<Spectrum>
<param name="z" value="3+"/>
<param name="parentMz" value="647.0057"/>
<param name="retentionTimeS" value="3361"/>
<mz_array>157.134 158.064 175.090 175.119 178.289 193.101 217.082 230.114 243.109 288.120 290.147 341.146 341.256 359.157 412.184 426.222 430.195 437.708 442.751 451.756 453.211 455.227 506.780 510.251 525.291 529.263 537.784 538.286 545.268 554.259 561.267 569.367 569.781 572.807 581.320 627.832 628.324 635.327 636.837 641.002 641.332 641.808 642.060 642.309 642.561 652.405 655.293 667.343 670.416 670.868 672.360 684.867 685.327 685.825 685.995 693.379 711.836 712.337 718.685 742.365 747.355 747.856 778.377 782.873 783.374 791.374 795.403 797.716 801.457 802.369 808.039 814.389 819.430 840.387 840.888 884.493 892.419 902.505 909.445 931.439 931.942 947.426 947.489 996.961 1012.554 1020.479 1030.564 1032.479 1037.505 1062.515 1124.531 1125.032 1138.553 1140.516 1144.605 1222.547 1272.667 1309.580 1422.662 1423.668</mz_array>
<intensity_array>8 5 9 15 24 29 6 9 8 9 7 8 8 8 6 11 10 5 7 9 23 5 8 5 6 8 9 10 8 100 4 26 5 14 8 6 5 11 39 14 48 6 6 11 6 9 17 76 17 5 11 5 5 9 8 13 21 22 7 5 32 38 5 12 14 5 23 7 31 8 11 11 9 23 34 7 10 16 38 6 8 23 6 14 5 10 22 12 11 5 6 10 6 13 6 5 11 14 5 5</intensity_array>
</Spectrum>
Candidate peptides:
  KLVDITMTQNQITYDR	firm
Mods: none
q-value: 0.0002
Species: Escherichia coli
What each peak is:
mz,ion
175.119,y1
230.114,internal TQ
243.109,internal QN
290.147,y2
341.256,b3
442.751,b8-H2O^2
451.756,b8^2
453.211,y3
455.227,y7^2
506.780,b9-H2O^2
510.251,y8-H2O^2
554.259,y4
561.267,y9-NH3^2
569.367,b5
569.781,y9^2
572.807,b10^2
627.832,b11-H2O^2
628.324,b11-NH3^2
636.837,b11^2
641.002,p-H2O^3
641.332,p-NH3^3
652.405,b6-H2O
667.343,y5
670.416,b6
684.867,b12-NH3^2
685.825,y11^2
693.379,b12^2
742.365,y12^2
778.377,y6-NH3
791.374,y13-NH3^2
795.403,y6
801.457,b7
884.493,b8-H2O
892.419,y7-NH3
902.505,b8
909.445,y7
1012.554,b9-H2O
1020.479,y8-NH3
1030.564,b9
1037.505,y8
1138.553,y9
1144.605,b10
1272.667,b11

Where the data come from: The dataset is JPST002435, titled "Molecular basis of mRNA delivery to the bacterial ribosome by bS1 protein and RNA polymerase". Organism(s): Escherichia coli. Recorded for this sample: fraction: peptide SEC fraction 9. Protease: trypsin. Instrument used: Orbitrap Fusion Lumos. Fragmentation used: HCD.